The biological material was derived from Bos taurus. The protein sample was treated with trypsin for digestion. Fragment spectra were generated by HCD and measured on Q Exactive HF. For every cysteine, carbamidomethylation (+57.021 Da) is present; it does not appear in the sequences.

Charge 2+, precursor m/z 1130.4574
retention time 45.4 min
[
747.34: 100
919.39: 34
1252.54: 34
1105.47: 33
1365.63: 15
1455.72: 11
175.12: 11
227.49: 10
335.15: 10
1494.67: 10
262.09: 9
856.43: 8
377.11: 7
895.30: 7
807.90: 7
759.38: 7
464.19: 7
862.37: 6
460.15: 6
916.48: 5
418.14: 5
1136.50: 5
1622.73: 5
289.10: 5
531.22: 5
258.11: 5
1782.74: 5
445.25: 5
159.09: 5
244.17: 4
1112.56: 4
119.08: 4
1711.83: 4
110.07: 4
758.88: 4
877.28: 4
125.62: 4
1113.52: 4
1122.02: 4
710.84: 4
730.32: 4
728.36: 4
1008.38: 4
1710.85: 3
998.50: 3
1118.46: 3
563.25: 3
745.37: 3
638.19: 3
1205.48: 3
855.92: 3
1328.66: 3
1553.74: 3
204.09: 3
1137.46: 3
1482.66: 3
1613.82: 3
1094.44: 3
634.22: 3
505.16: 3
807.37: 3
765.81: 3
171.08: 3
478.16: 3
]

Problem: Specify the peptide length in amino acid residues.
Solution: Its length is 18 residues.

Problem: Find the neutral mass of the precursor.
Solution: Result 2258.900 Da; calc: (m/z − 1.00728) × 2.

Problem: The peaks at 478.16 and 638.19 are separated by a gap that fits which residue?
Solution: The peaks are 160.03 apart, matching cysteine (C) with carbamidomethylation with residue mass 160.03.

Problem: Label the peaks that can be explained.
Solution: y6 747.34, y8 919.39, y10 1252.54, y9 1105.47, y11 1365.63, y1 175.12, y2 335.15, y12 1494.67, b2 262.09, int CSE 377.11, b7 895.30, y3 464.19, y7 862.37, b4-H2O 460.15, int ECQ 418.14, y13 1622.73, int CQ 289.10, int CQEL 531.22, int QE 258.11, y14 1782.74, imm. W 159.09, b7-H2O 877.28, y6-NH3 730.32, b8 1008.38, y4 563.25, b5 638.19, b4 478.16

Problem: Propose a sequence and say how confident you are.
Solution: TCSECQELFWGDPSVECR [99%]

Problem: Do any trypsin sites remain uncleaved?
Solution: The peptide contains none.

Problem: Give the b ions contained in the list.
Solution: b2, b4, b5, b7 and b8.

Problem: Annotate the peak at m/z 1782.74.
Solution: The identity of the m/z 1782.74 peak is y14: the last 14 residues (CQELFWGDPSVECR), charge 1+.

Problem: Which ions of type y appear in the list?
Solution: y1, y2, y3, y4, y6, y7, y8, y9, y10, y11, y12, y13 and y14.